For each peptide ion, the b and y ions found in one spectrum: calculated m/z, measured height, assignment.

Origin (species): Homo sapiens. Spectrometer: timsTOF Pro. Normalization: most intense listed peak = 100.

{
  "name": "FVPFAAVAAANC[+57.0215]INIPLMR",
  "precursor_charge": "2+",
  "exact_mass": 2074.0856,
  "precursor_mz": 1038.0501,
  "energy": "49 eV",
  "msms": [[516.296,100,"y4+"],[633.340,28,"b6+"],[743.423,28,"y6+"],[856.507,27,"y7+"],[629.380,26,"y5+"],[803.445,23,"b8+"],[562.302,20,"b5+"],[247.144,19,"b2+"],[1059.562,19,"b11+"],[491.265,18,"b4+"],[874.482,18,"b9+"],[1272.655,18,"y11+"],[344.197,16,"b3+"],[1584.835,15,"y15+"],[306.159,15,"y2+"],[1343.692,14,"y12+"],[1130.581,13,"y9+"],[1201.618,11,"y10+"],[1513.798,11,"y14+"],[419.243,10,"y3+"],[732.408,9,"b7+"],[945.519,9,"b10+"],[1016.538,8,"y8+"],[1446.720,8,"b14+"],[1442.761,4,"y13+"],[1559.804,4,"b15+"],[1332.677,3,"b13+"]]
}

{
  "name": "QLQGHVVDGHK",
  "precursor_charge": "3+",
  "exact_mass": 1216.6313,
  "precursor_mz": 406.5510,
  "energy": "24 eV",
  "msms": [[456.220,100,"y4+"],[545.294,80,"y10++"],[424.722,75,"y8++"],[848.437,58,"y8+"],[396.212,57,"y7++"],[284.172,56,"y2+"],[555.289,40,"y5+"],[536.270,39,"b10++"],[341.193,38,"y3+"],[654.357,30,"y6+"]]
}

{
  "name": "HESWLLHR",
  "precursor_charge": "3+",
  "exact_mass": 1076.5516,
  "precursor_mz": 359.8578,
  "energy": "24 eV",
  "msms": [[425.262,100,"y3+"],[267.109,73,"b2+"],[653.304,71,"b5+"],[354.141,67,"b3+"],[538.346,49,"y4+"],[312.178,37,"y2+"],[811.457,23,"y6+"],[540.220,17,"b4+"]]
}

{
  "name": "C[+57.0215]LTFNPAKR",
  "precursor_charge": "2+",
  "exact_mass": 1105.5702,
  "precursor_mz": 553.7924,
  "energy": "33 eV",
  "msms": [[471.304,100,"y4+"],[274.122,85,"b2+"],[375.170,72,"b3+"],[585.347,71,"y5+"],[833.463,71,"y7+"],[732.415,53,"y6+"],[374.251,48,"y3+"]]
}

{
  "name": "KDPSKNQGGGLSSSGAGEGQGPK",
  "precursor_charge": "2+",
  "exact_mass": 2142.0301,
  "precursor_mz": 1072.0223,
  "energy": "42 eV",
  "msms": [[1169.591,100,"b12+"],[428.214,84,"b4+"],[556.309,66,"b5+"],[429.246,49,"y4+"],[486.267,37,"y5+"],[800.390,36,"y9+"],[615.310,16,"y6+"]]
}

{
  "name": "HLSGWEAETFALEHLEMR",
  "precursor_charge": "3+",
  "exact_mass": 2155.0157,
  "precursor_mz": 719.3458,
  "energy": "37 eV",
  "msms": [[685.345,100,"y5+"],[306.159,78,"y2+"],[710.326,76,"b6+"],[723.856,57,"y12++"],[343.176,51,"y5++"],[395.204,51,"b4+"],[998.509,51,"y8+"],[407.697,49,"y6++"],[1009.986,45,"y17++"],[548.286,43,"y4+"],[251.150,41,"b2+"],[464.239,39,"y7++"],[435.202,37,"y3+"],[910.405,37,"b8+"],[291.145,36,"b5++"],[338.182,35,"b3+"],[788.377,35,"y13++"],[573.292,32,"y9++"],[1011.453,28,"b9+"],[1229.559,28,"b11+"],[623.816,26,"y10++"],[814.388,26,"y6+"],[781.363,25,"b7+"],[581.283,24,"b5+"],[499.758,22,"y8++"],[1145.577,19,"y9+"],[1246.625,15,"y10+"],[927.472,8,"y7+"],[953.444,7,"y16++"],[1375.667,7,"y11+"]]
}

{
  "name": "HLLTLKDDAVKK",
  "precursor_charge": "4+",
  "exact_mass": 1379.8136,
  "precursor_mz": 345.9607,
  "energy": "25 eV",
  "msms": [[251.150,100,"b2+"],[223.160,96,"y4++"],[374.276,71,"y3+"],[445.313,55,"y4+"],[578.366,55,"b5+"],[560.340,49,"y5+"],[275.208,19,"y2+"],[465.282,19,"b4+"],[364.234,14,"b3+"],[675.367,13,"y6+"]]
}

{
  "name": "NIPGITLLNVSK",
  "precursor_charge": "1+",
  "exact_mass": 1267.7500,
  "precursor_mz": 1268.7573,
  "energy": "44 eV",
  "msms": [[1041.630,100,"y10+"],[560.340,91,"y5+"],[673.424,83,"y6+"],[709.424,72,"b7+"],[822.508,57,"b8+"],[936.551,55,"b9+"],[447.256,42,"y4+"],[1122.652,40,"b11+"],[1035.620,26,"b10+"]]
}

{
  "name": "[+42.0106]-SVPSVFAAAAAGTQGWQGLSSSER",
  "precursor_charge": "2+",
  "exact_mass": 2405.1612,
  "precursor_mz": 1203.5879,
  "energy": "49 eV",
  "msms": [[304.162,100,"y2+"],[512.271,93,"b5+"],[730.377,71,"b7+"],[659.340,69,"b6+"],[943.488,61,"b10+"],[413.203,57,"b4+"],[872.451,55,"b9+"]]
}

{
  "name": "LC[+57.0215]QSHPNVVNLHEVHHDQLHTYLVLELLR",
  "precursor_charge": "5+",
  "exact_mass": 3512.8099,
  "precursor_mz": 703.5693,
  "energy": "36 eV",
  "msms": [[626.271,100,"b5+"],[855.566,96,"y7+"],[401.287,92,"y3+"],[936.436,92,"b8+"],[1129.548,78,"b19++"],[742.482,75,"y6+"],[643.414,69,"y5+"],[274.122,63,"b2+"],[628.872,60,"y10++"],[575.277,57,"b10++"],[530.330,52,"y4+"],[944.015,49,"y15++"],[993.550,47,"y16++"],[1018.630,47,"y8+"],[468.721,46,"b8++"],[1149.547,45,"b10+"],[806.956,40,"y13++"],[402.181,32,"b3+"],[875.486,27,"y14++"],[1119.677,26,"y9+"],[489.213,25,"b4+"],[1073.006,25,"b18++"],[1256.736,24,"y10+"],[814.404,23,"b14++"],[1058.071,23,"y17++"],[685.414,14,"y11++"],[1126.600,13,"y18++"],[1369.820,13,"y11+"],[700.349,12,"b12++"]]
}

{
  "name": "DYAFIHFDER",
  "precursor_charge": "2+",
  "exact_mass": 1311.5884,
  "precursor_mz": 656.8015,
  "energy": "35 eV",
  "msms": [[304.162,100,"y2+"],[703.316,97,"y5+"],[350.135,75,"b3+"],[566.257,68,"y4+"],[816.400,51,"y6+"],[419.188,40,"y3+"],[963.468,40,"y7+"],[279.098,39,"b2+"],[497.203,28,"b4+"],[747.346,19,"b6+"],[1009.441,17,"b8+"],[1034.505,17,"y8+"],[1138.484,11,"b9+"],[610.287,10,"b5+"]]
}